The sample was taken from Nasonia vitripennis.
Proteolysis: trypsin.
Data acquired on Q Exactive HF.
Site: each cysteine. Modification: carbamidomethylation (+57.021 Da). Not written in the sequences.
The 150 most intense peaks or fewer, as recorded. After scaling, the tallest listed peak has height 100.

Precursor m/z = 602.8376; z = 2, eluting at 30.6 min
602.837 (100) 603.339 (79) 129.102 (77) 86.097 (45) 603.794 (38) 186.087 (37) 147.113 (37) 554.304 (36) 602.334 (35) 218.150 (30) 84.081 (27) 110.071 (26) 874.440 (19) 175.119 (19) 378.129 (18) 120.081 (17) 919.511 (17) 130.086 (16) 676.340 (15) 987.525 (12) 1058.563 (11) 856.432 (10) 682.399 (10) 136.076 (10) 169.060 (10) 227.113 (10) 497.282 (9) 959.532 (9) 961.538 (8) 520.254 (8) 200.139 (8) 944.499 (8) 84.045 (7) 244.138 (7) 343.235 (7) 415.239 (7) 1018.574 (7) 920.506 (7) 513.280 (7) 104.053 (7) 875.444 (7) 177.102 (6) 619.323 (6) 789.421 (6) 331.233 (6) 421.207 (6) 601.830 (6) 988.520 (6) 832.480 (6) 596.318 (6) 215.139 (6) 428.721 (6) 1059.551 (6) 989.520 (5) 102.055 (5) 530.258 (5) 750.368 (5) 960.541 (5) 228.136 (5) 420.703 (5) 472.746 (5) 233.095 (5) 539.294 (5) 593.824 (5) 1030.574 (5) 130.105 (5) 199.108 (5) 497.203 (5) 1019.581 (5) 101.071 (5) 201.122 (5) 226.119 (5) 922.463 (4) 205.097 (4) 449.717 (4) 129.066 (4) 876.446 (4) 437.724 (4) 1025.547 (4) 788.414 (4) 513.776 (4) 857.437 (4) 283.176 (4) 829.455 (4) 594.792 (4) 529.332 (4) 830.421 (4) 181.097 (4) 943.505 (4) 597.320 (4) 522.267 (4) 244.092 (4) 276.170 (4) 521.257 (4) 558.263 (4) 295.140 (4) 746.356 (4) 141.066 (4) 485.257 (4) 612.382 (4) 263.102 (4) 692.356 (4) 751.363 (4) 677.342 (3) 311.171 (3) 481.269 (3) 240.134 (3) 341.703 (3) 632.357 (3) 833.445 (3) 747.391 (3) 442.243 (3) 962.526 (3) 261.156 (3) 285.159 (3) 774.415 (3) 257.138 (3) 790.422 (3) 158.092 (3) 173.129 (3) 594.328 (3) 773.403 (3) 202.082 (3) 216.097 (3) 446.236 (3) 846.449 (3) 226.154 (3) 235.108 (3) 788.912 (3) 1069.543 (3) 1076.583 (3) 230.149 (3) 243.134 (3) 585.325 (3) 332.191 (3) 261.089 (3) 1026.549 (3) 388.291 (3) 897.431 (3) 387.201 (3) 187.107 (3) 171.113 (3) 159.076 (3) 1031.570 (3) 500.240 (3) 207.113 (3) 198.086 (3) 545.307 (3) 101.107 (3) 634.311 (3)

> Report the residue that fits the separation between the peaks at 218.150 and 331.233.
Delta = 113.083; match: leucine or isoleucine (L/I) (residue mass 113.084).

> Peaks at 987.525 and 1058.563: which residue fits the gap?
A difference of 71.038 is observed; it matches alanine (A), residue mass 71.037.

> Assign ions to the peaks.
y1 +K: 147.113
y2 +A: 218.150
y3 +I: 331.233
y5 +PT: 529.332
y9: 961.538
y9 2+: 481.269
b2 +SR: 244.138
b6: 676.340
b7 2+ +P: 387.201
b8 +T: 874.440
b8 2+: 437.724
b9 +I: 987.525
b10 +A: 1058.563
y1-H2O: 129.102
y1-NH3: 130.086
y2-H2O: 200.139
y2-NH3: 201.122
y9-NH3: 944.499
b2-NH3: 227.113
b8-H2O: 856.432
b8-H2O 2+: 428.721
b9-H2O 2+: 485.257
a8: 846.449
a9: 959.532
precursor 2+: 602.837
int. RPST: 442.243
int. PSTFP: 530.258
imm K-NH3: 84.081
imm L/I: 86.097
imm K: 101.107
imm F: 120.081
y1-H2O iso1: 130.105
precursor 2+ iso1: 603.339
b6 iso1: 677.342
b8-H2O iso1: 857.437
b8 iso1: 875.444
b8 iso2: 876.446
a9 iso1: 960.541
b9 iso1: 988.520
b9 iso2: 989.520

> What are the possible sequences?
SRPSTFPTIAK (secure)

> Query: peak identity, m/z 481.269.
You are looking at y9 2+ at m/z 481.269, which corresponds to the last 9 residues (PSTFPTIAK), charge 2+.

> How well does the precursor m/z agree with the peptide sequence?
We calculate m/z 602.8379, so the error is -0.4 ppm.

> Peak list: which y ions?
y1, y2, y3, y5 and y9.